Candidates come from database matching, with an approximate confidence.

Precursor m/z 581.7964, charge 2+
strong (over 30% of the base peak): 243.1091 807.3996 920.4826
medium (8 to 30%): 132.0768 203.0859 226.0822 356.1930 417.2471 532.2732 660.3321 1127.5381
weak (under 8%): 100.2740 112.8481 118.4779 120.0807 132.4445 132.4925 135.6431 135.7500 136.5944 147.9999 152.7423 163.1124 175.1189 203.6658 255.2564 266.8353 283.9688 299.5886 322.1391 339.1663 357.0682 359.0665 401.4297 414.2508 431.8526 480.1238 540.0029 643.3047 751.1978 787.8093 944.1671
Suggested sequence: NQLFQDLER
How sure: very strong, 99%
Formula: C50H79N15O17 | Cleavages seen: 6 of 8 | Observed mass: 1161.578 Da | Order taken from the database: N1-Q2, L7-E8
Fragment annotation:
- imm(F), 120.0807
- y1+, 175.1189
- b2-NH3+, 226.0822
- b2+, 243.1091
- b3-NH3+, 339.1663
- b3+, 356.1930
- y3+, 417.2471
- y4+, 532.2732
- y5-NH3+, 643.3047
- y5+, 660.3321
- y6+, 807.3996
- y7+, 920.4826

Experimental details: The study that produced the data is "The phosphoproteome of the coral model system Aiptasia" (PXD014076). Taxon: Exaiptasia diaphana. Experimental condition: material: whole anemones; extract: TiO2 phosphopeptide enrichment after high pH fractionation. The digest was prepared with trypsin. Peaks come from MaxQuant's processed lists, in which most multiply charged fragments are given as 1+.